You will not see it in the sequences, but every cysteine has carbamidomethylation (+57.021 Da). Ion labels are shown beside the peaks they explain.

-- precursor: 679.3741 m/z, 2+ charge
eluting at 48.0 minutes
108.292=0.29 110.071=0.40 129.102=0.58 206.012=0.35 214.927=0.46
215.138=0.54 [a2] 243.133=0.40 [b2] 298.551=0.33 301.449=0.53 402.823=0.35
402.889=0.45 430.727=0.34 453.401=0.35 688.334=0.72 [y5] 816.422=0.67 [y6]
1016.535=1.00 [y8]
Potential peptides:
1) ELVSLKQEQQR | fairly high, 90%
Error: -1.8 ppm
Intensity explained: 43%
Neutral mass: 1356.734 Da
Order taken from the database: E1-L2, S4-L5, Q7-R11

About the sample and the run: Material from Sus scrofa domesticus was analysed. Proteins were subjected to digestion with trypsin. Measured on Q Exactive HF (HCD).